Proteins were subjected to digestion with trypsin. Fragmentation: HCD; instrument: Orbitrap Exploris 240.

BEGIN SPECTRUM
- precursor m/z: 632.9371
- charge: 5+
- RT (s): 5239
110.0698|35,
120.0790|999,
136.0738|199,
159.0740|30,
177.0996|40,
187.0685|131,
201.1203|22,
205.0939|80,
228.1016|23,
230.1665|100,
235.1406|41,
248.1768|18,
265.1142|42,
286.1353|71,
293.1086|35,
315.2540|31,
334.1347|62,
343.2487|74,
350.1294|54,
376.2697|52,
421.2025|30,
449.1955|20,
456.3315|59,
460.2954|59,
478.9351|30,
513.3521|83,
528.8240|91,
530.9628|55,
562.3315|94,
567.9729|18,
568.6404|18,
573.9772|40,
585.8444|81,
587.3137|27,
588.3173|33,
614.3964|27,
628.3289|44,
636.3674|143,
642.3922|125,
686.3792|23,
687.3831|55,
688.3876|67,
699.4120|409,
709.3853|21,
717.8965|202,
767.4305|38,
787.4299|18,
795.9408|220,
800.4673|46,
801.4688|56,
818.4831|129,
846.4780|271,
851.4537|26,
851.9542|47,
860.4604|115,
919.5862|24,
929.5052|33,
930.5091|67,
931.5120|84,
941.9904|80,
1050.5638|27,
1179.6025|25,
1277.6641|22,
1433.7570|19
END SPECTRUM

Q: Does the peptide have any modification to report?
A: Yes. Mods: a TMT 6/10/11-plex tag on the N-terminus, a TMT 6/10/11-plex tag on K19 and a TMT 6/10/11-plex tag on K22.

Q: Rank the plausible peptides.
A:
* [TMT6plex]-ILGEGFFGEVYEGVYTNHK[TMT6plex]GEK[TMT6plex] [99%]

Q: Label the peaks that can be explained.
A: 110.0698: H immonium, 120.0790: F immonium, 136.0738: Y immonium, 159.0740: int(GE-CO), 177.0996: int(GF-CO), 187.0685: int(GE), 205.0939: int(GF), 230.1665: whole tag, 265.1142: int(YT), 286.1353: int(GEV), 293.1086: int(YE), 315.2540: a1, 334.1347: int(EGF), 343.2487: b1, 350.1294: int(YEG), 376.2697: y1, 421.2025: int(GVYT), 449.1955: int(GEVY), 456.3315: b2, 460.2954: y4^2, 478.9351: y8^3, 513.3521: b3, 528.8240: y5^2, 530.9628: y10^3, 562.3315: y3, 573.9772: y11^3, 585.8444: y6^2, 614.3964: a4, 628.3289: y12^3, 636.3674: y7^2, 642.3922: b4, 699.4120: b5, 709.3853: y8-NH3^2, 717.8965: y8^2, 767.4305: y9^2, 787.4299: y10-NH3^2, 795.9408: y10^2, 818.4831: a6, 846.4780: b6, 851.4537: y11-H2O^2, 851.9542: y11-NH3^2, 860.4604: y11^2, 919.5862: y4, 941.9904: y12^2, 1050.5638: b8, 1179.6025: b9

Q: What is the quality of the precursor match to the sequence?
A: The error is -11.3 ppm relative to the theoretical m/z of 632.9443.

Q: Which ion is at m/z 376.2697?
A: m/z 376.2697, ion y1, the last residue (K), charge 1+.

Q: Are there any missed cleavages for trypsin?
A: Total missed: 1 (after K19).